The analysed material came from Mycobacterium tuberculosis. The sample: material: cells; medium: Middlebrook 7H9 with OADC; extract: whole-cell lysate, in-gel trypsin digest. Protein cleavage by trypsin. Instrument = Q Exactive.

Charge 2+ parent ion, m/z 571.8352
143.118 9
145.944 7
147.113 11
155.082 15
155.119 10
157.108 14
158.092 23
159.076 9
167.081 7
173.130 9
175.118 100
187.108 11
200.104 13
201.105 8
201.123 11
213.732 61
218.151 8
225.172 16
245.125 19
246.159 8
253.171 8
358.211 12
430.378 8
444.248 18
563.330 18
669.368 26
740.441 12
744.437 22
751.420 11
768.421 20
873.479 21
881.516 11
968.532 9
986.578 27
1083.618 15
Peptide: RLEAQAVLSR
P(correct): 0.99
Mods: none
Monoisotopic mass: 1141.6568 Da
Mass error: -0.8 ppm
Intensity explained: 55%
Bonds covered: 6 of 9
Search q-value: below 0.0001
Source protein: 2-C-methyl-D-erythritol 2,4-cyclodiphosphate synthase (ispF, P9WKG5)
Residues: 113-122
Species: Mycobacterium tuberculosis
Stretches of unproven order: A4-A6, V7-L8
Annotated peaks:
143.118 9 ?
145.944 7 ?
147.113 11 ?
155.082 15 ?
155.119 10 ?
157.108 14 y1-H2O
158.092 23 y1-NH3
159.076 9 ?
167.081 7 ?
173.130 9 internal LS-CO
175.118 100 y1
187.108 11 ?
200.104 13 internal AQ
201.105 8 ?
201.123 11 internal LS
213.732 61 ?
218.151 8 ?
225.172 16 ?
245.125 19 y2-NH3
246.159 8 ?
253.171 8 ?
358.211 12 y3-NH3
430.378 8 ?
444.248 18 ?
563.330 18 precursor-NH3++
669.368 26 b6
740.441 12 ?
744.437 22 y7
751.420 11 b7-NH3
768.421 20 ?
873.479 21 y8
881.516 11 b8
968.532 9 ?
986.578 27 y9
1083.618 15 ?